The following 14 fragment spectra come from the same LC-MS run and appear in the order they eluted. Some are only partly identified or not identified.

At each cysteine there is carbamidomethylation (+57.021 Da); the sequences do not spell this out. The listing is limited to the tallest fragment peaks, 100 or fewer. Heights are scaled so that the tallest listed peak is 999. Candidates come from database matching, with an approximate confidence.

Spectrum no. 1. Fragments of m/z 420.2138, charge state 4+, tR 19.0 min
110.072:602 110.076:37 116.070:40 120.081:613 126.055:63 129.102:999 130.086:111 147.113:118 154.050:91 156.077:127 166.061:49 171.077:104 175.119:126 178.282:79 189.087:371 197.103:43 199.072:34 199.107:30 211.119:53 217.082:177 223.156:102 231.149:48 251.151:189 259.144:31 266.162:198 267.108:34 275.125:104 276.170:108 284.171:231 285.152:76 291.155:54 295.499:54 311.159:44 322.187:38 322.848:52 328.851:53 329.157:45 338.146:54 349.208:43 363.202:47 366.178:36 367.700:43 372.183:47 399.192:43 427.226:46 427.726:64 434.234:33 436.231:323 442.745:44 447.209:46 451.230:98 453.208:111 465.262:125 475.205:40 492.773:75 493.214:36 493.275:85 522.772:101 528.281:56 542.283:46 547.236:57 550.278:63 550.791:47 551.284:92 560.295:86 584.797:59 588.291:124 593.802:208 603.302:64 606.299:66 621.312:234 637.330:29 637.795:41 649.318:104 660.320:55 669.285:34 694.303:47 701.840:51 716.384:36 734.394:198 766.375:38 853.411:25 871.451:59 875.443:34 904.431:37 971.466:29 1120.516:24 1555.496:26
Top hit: FKSESDIHLAEHHK [0.99]
Organism: Homo sapiens; Precursor neutral mass: 1676.826 Da
Matched peaks: 129.102 is y1-H2O, 120.081 is imm. F, 110.072 is imm. H, 189.087 is int(SE-CO), 436.231 is y7++, 621.312 is y5, 284.171 is y2, 593.802 is y10++, 734.394 is y6, 266.162 is y2-H2O, 251.151 is int(IH), 217.082 is int(SE), 147.113 is y1, 453.208 is int(SDIH), 130.086 is y1-NH3, 276.170 is b2, 649.318 is y11-H2O++, 275.125 is int(HH), 223.156 is int(IH-CO), 451.230 is int(HLAE), 493.275 is y8++ isotope, 492.773 is y8++, 603.302 is y5-H2O, 550.278 is y4, 871.451 is y7, 584.797 is y10-H2O++, 338.146 is int(AEH), 291.155 is y7+++, 211.119 is y3++, 328.851 is y8+++, 701.840 is y12++, 363.202 is b3, 694.303 is b6, 427.226 is y7-H2O++, 311.159 is y5++, 367.700 is y6++, 475.205 is int(AEHH), 322.187 is int(HLA), 766.375 is b13++, 366.178 is int(DIH), 716.384 is y6-H2O, 199.072 is int(SE-H2O), 267.108 is int(EH), 259.144 is b2-NH3

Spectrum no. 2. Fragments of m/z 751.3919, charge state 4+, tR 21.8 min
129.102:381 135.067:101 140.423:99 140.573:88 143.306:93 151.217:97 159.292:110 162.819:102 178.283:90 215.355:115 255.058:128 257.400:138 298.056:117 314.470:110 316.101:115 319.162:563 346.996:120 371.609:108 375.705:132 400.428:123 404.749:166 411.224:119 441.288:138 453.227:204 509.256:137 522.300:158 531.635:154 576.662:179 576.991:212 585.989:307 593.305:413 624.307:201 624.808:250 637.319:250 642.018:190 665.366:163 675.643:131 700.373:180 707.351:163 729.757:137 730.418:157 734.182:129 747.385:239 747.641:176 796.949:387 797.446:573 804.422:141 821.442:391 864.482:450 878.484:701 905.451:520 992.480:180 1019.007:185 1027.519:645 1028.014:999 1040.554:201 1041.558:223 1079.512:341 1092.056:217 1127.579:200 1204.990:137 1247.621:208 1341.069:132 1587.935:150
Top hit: RGHSAQIAKPVRPGHYPASSPTNPYGTR [0.90]
Organism: Homo sapiens; Precursor neutral mass: 3001.538 Da
Matched peaks: 1028.014 is y19++ isotope, 878.484 is b16++, 1027.519 is y19++, 797.446 is b15++ isotope, 319.162 is b6++, 905.451 is y8, 593.305 is y5, 821.442 is b8, 796.949 is b15++, 1079.512 is y10, 585.989 is b16+++, 624.808 is y12++ isotope, 637.319 is b6, 1247.621 is y12, 453.227 is y8++, 624.307 is y12++, 1040.554 is b20-H2O++, 642.018 is b18+++, 1019.007 is y19-NH3++, 992.480 is y9, 707.351 is y6, 531.635 is b15+++, 804.422 is b8-NH3, 509.256 is b5, 375.705 is b7++, 411.224 is b8++

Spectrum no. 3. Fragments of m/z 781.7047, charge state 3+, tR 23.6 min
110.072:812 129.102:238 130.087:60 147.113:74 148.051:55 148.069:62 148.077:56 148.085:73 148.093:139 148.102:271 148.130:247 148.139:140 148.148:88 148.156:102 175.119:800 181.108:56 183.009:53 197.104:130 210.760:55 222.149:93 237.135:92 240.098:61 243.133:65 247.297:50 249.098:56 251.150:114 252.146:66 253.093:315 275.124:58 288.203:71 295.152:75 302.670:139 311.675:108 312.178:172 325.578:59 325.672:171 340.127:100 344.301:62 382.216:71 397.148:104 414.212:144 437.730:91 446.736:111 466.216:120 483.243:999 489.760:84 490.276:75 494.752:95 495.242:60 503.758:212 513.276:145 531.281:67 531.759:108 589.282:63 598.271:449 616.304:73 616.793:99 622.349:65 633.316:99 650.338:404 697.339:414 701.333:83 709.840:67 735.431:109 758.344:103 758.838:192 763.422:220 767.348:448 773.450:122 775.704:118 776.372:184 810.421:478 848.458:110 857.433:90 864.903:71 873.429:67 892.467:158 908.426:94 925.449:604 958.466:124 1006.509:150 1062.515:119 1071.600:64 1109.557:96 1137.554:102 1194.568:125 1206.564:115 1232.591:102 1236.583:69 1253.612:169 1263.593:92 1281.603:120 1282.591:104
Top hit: EQRVHLENMGSHDIVDGNHR [0.99]
Precursor neutral mass: 2342.092 Da
Matched peaks: 483.243 is y4, 110.072 is imm. H, 175.119 is y1, 925.449 is y8, 810.421 is y7, 598.271 is y5, 767.348 is b13++, 697.339 is y6, 650.338 is b5, 253.093 is int(HD), 763.422 is b6, 503.758 is b8++, 758.838 is b13-NH3++, 312.178 is y2, 325.672 is b5++, 1253.612 is a11, 892.467 is b7, 1006.509 is b8, 513.276 is b4, 414.212 is b3, 1194.568 is b10, 1281.603 is b11, 466.216 is y4-NH3, 1062.515 is y9, 775.704 is precursor-H2O+++, 1206.564 is y11, 251.150 is int(HL), 446.736 is b7++, 735.431 is a6, 531.759 is y9++, 397.148 is int(GSHD), 758.344 is b13-H2O++, 1137.554 is b9, 340.127 is int(SHD), 633.316 is b5-NH3, 1109.557 is a9, 494.752 is b8-H2O++, 908.426 is y8-NH3, 1263.593 is b11-H2O, 237.135 is int(VH), 437.730 is b7-H2O++, 295.152 is y2-NH3, 864.903 is b15-NH3++, 382.216 is b6++, 709.840 is b12++, 873.429 is b15++, 243.133 is int(LE), 240.098 is b2-H2O, 495.242 is b8-NH3++

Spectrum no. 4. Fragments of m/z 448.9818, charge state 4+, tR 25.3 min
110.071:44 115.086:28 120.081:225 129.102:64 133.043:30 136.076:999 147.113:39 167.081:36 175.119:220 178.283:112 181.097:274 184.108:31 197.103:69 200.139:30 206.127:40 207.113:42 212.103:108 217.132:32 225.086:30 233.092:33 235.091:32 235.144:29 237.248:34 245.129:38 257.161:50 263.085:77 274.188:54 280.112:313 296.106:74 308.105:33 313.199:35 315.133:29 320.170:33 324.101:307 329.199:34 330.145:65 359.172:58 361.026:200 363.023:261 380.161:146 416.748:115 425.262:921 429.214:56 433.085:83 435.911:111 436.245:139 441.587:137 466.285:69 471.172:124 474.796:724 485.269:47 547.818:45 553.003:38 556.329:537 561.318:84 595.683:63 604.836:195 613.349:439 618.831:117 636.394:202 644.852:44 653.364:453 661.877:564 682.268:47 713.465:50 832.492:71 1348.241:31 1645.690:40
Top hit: YCFPNYVGRPKHVR [0.99]
Organism: Homo sapiens; Precursor neutral mass: 1791.898 Da
Matched peaks: 136.076 is imm. Y, 425.262 is y7++, 474.796 is y8++, 661.877 is y11++, 556.329 is y9++, 653.364 is y11-NH3++, 613.349 is y10++, 280.112 is int(CF-CO), 324.101 is b2, 120.081 is imm. F, 175.119 is y1, 636.394 is y5, 604.836 is y10-NH3++, 441.587 is y11+++, 471.172 is b3, 416.748 is y7-NH3++, 212.103 is int(PN), 296.106 is a2, 832.492 is y7-NH3, 466.285 is y8-NH3++, 359.172 is int(FPN), 274.188 is y2, 257.161 is y2-NH3, 682.268 is b5, 547.818 is y9-NH3++, 110.071 is imm. H, 206.127 is y3++, 245.129 is int(FP), 313.199 is int(VGR), 308.105 is int(CF), 217.132 is int(FP-CO), 184.108 is int(PN-CO), 133.043 is imm. C(cam)

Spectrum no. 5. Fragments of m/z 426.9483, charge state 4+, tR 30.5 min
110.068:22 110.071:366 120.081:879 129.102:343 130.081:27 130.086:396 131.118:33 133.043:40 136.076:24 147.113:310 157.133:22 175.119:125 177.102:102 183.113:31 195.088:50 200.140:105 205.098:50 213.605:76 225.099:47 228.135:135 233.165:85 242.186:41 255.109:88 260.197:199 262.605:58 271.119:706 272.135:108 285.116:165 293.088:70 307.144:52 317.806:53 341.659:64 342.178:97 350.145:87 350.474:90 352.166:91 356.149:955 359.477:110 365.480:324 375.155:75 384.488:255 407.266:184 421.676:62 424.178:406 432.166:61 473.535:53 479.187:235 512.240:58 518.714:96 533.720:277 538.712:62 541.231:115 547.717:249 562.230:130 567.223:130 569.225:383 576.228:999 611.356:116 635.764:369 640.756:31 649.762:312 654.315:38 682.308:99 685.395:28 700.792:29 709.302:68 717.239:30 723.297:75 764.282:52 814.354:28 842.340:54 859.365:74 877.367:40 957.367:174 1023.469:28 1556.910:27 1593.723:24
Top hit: DRCHLCDHGFFLK [0.99]
Organism: Homo sapiens; Precursor neutral mass: 1703.764 Da
Matched peaks: 576.228 is b9++, 120.081 is imm. F, 130.086 is y1-NH3, 569.225 is b4, 110.071 is imm. H, 129.102 is y1-H2O, 365.480 is b8+++, 649.762 is b10++, 147.113 is y1, 384.488 is b9+++, 547.717 is b8++, 479.187 is b7++, 260.197 is y2, 407.266 is y3, 957.367 is b7, 285.116 is b4++, 567.223 is b9-H2O++, 611.356 is y5, 541.231 is a4, 272.135 is b2, 177.102 is int(GF-CO), 682.308 is b5, 352.166 is int(GFF), 255.109 is b2-NH3, 723.297 is b11++, 341.659 is b5++, 538.712 is b8-H2O++, 421.676 is b6++, 432.166 is b3, 512.240 is y8++, 842.340 is b6, 195.088 is int(HG), 205.098 is int(GF), 242.186 is y2-H2O, 133.043 is imm. C(cam), 654.315 is a5, 640.756 is b10-H2O++, 1023.469 is y8

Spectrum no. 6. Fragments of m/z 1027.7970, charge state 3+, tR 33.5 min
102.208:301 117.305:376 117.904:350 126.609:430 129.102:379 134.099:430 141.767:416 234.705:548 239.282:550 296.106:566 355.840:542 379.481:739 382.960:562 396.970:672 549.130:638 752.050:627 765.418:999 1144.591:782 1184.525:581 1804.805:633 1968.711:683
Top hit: KVCYYYDGDIGNYYYGQGHPMKPHR [0.60]
Precursor neutral mass: 3080.369 Da
Matched peaks: 765.418 is y6, 1144.591 is y10, 1804.805 is y15, 1184.525 is y20++

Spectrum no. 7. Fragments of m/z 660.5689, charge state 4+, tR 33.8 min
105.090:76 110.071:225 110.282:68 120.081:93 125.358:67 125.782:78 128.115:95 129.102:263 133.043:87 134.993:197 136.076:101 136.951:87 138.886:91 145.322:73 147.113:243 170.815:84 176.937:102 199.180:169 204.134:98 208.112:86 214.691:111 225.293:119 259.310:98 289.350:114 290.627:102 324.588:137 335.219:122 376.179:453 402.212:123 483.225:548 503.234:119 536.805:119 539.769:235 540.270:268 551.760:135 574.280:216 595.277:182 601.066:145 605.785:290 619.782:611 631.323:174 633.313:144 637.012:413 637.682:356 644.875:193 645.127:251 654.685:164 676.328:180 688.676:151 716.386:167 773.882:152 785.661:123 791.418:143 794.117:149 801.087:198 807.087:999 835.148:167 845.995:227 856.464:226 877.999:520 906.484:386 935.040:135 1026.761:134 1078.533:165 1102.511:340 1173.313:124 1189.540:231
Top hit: RSASPHDVDLCLVSPCEFEHRK [0.99]
Organism: Homo sapiens; Precursor neutral mass: 2638.246 Da
Matched peaks: 619.782 is b11++, 483.225 is b9++, 376.179 is b7++, 1102.511 is y8, 540.270 is b10++ isotope, 129.102 is y1-H2O, 147.113 is y1, 539.769 is b10++, 1189.540 is y9, 110.071 is imm. H, 595.277 is y9++, 676.328 is b12++, 716.386 is y5, 1078.533 is b10, 551.760 is y8++, 402.212 is b4, 503.234 is y7++, 120.081 is imm. F, 133.043 is imm. C(cam)

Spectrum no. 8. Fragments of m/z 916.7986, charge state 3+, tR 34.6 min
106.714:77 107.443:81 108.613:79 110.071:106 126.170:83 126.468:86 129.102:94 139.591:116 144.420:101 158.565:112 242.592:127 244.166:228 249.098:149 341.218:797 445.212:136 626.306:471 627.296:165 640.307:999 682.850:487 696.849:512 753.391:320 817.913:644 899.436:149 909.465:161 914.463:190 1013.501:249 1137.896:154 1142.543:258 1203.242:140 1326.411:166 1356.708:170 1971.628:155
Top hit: KLDREQQDEHILEVTVTDNGSPPK [0.90]
Organism: Homo sapiens; Precursor neutral mass: 2747.374 Da
Matched peaks: 640.307 is b10++, 341.218 is y3, 817.913 is b13++, 696.849 is b11++, 753.391 is b12++, 1142.543 is b9, 1013.501 is b8, 244.166 is y2, 914.463 is y9, 1356.708 is y13, 909.465 is b15-NH3++, 110.071 is imm. H, 129.102 is y1-H2O

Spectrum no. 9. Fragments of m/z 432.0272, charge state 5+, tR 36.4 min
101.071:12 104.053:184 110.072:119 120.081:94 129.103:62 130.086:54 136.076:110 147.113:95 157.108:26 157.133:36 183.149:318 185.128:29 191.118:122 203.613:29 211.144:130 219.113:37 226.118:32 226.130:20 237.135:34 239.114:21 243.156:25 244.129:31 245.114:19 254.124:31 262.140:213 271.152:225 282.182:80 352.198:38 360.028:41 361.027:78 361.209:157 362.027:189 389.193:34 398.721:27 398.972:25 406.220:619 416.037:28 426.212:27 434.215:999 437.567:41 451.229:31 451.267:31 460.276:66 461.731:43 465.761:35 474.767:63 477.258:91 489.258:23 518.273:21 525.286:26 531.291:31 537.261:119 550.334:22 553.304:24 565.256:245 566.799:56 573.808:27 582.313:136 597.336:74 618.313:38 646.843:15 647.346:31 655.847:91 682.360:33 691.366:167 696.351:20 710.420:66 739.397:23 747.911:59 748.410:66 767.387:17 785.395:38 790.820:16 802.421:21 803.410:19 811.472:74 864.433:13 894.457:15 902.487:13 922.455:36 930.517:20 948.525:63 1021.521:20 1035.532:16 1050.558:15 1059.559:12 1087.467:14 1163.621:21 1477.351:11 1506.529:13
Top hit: RNYMPLAFSQHTIHVVDK [0.99]
Organism: Homo sapiens; Precursor neutral mass: 2155.100 Da
Matched peaks: 434.215 is b3, 406.220 is a3, 183.149 is int(PL-CO), 565.256 is b4, 271.152 is b2, 262.140 is y2, 104.053 is imm. M, 691.366 is y12++, 361.209 is y3, 582.313 is y10++, 211.144 is int(PL), 191.118 is int(AF-CO), 537.261 is a4, 110.072 is imm. H, 136.076 is imm. Y, 147.113 is y1, 120.081 is imm. F, 655.847 is y11++, 282.182 is int(PLA), 811.472 is y7, 597.336 is y5, 710.420 is y6, 460.276 is y4, 748.410 is y13++ isotope, 474.767 is y8++, 948.525 is y8, 129.103 is y1-H2O, 747.911 is y13++, 130.086 is y1-NH3, 437.567 is y11+++, 352.198 is int(HTI), 219.113 is int(AF), 157.133 is int(LA-CO), 465.761 is y8-H2O++, 237.135 is int(HV), 682.360 is y12-H2O++, 254.124 is b2-NH3, 451.267 is int(TIHV), 451.229 is int(HVVD), 531.291 is y14+++, 244.129 is y2-H2O, 185.128 is int(LA), 243.156 is a2, 739.397 is y13-NH3++, 489.258 is int(HTIH), 1163.621 is y10, 239.114 is int(HT), 930.517 is y8-H2O, 245.114 is y2-NH3, 646.843 is y11-H2O++, 1059.559 is y9-NH3, 101.071 is imm. Q

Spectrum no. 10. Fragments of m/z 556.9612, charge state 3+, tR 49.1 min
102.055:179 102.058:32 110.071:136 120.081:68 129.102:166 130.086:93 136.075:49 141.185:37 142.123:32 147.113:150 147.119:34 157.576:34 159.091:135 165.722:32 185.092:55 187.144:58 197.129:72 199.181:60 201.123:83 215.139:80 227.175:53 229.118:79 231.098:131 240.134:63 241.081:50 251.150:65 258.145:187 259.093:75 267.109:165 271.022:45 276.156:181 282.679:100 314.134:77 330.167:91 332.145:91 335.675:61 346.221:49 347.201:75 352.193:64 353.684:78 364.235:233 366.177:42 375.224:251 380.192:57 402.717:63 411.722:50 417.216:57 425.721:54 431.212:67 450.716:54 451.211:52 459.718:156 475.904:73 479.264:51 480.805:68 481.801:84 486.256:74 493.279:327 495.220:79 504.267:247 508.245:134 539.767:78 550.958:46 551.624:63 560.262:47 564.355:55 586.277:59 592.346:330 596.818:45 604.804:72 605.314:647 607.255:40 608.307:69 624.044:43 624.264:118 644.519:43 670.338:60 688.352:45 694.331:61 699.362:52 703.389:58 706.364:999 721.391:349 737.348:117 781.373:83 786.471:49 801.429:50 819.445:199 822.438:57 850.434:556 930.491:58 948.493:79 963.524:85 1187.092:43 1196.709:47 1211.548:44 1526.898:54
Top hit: M(ox)VSKMIIENFEALK [0.45]; or MVSKM(ox)IIENFEALK [0.40]
Organism: Homo sapiens; Precursor neutral mass: 1667.862 Da
Matched peaks for the first candidate: 706.364 is b6, 605.314 is b10++, 850.434 is y7, 721.391 is y6, 819.445 is b7, 102.055 is imm. E, 129.102 is y1-H2O, 147.113 is y1, 130.086 is y1-NH3, 963.524 is y8, 948.493 is b8, 353.684 is b6++, 120.081 is imm. F, 352.193 is y6-H2O++, 930.491 is b8-H2O, 703.389 is y6-H2O, 425.721 is y7++, 801.429 is b7-H2O, 550.958 is precursor-H2O+++, 688.352 is b6-H2O

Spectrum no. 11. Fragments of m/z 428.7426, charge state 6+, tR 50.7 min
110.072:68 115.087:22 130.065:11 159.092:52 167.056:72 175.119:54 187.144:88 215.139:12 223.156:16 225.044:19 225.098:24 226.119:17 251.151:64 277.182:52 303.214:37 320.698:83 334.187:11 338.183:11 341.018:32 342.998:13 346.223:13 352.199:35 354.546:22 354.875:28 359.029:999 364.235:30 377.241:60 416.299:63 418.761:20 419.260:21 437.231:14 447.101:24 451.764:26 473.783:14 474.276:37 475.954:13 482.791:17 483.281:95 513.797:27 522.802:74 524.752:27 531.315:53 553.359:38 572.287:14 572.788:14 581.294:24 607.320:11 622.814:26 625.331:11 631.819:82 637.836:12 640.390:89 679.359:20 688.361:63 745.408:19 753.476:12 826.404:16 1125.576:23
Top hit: TLHTTASNWLHLIPQTLSHLKR [0.99]
Organism: Homo sapiens; Precursor neutral mass: 2566.412 Da
Matched peaks: 483.281 is y8-NH3++, 640.390 is y5, 187.144 is a2, 320.698 is y5++, 631.819 is b11++, 110.072 is imm. H, 251.151 is int(LH), 416.299 is y3, 688.361 is b12++, 377.241 is y6++, 175.119 is y1, 531.315 is y9-H2O++, 277.182 is y4++, 159.092 is imm. W, 553.359 is y4, 303.214 is y2, 352.199 is b3, 364.235 is int(LHL), 622.814 is b11-H2O++, 225.098 is int(SH), 1125.576 is b10, 419.260 is y7-H2O++ isotope, 418.761 is y7-H2O++, 679.359 is b12-H2O++, 482.791 is y8-H2O++, 226.119 is int(PQ), 826.404 is b8, 223.156 is int(LH-CO), 437.231 is int(WLH), 753.476 is y6, 215.139 is b2, 338.183 is int(LSH), 625.331 is b6, 607.320 is b6-H2O, 334.187 is b3-H2O

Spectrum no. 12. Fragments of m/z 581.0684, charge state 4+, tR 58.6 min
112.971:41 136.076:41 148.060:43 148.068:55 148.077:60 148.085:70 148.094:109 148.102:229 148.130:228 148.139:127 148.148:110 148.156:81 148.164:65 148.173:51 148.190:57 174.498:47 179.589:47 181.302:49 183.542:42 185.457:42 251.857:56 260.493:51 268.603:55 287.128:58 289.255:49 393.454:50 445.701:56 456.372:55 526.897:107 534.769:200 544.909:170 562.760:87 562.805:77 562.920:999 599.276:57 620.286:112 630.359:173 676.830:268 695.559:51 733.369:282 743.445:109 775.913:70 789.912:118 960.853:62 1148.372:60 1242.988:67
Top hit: GM(ox)NRDDRIHGALLILNELVR [0.90]
Organism: Homo sapiens; Precursor neutral mass: 2320.244 Da
Matched peaks: 733.369 is b13++, 676.830 is b12++, 630.359 is y5, 789.912 is b14++, 620.286 is b11++, 743.445 is y6

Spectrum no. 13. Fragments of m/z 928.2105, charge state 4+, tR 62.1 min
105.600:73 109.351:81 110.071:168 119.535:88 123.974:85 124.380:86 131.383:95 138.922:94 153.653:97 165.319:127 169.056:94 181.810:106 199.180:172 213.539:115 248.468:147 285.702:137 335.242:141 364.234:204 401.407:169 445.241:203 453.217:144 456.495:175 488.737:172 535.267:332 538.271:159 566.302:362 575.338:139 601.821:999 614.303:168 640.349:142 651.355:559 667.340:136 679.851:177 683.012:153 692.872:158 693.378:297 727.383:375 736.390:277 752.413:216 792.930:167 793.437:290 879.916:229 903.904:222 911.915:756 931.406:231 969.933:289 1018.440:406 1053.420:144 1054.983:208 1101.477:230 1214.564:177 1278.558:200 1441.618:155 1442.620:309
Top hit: LIHSMVAHLEAVTSLAVDPNGLYLM(ox)SGSHDCSIR [0.90]
Organism: Homo sapiens; Precursor neutral mass: 3708.813 Da
Matched peaks: 601.821 is b11++, 911.915 is y16++, 651.355 is b12++, 1018.440 is y9, 566.302 is b10++, 535.267 is y4, 793.437 is b15-H2O++ isotope, 736.390 is b14-H2O++, 931.406 is y8, 1101.477 is y10-CH4SO, 879.916 is y16-CH4SO++, 752.413 is b7, 364.234 is b3, 445.241 is b8++, 1278.558 is y11, 1214.564 is y11-CH4SO, 199.180 is a2, 110.071 is imm. H, 792.930 is b15-H2O++, 692.872 is b13-H2O++, 1441.618 is y12

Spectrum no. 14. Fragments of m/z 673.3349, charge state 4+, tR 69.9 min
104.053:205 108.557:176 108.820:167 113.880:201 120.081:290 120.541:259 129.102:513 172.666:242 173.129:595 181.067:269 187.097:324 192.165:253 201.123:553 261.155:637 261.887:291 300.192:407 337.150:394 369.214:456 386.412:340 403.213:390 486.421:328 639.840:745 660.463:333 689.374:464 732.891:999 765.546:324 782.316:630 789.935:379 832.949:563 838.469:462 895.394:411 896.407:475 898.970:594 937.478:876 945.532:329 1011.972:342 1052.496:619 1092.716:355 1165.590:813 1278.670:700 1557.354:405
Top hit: SGKFDCSIMSLSVLLDYRLEDNK [0.90]
Organism: Homo sapiens; Precursor neutral mass: 2689.310 Da
Matched peaks: 732.891 is y12++, 937.478 is y7, 1165.590 is y9, 639.840 is y10++, 1278.670 is y10, 261.155 is y2, 782.316 is b7, 1052.496 is y8, 173.129 is int(SI-CO), 832.949 is y14++, 201.123 is int(SI), 129.102 is y1-H2O, 689.374 is y11++, 895.394 is b8, 300.192 is int(LSV), 120.081 is imm. F, 104.053 is imm. M

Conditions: In terms of species, the sample is from Homo sapiens. Sample conditions: run type: fraction series; material: purified dynactin complex from brain; treatment: BS3 crosslinking; dose: 1.5 mM BS3; time: 2 hours crosslinking at 4 °C; extract: strong cation exchange crosslink enrichment; fraction: SCX fractions 24-27. Protease: trypsin. The measurements were made on Orbitrap Fusion Lumos.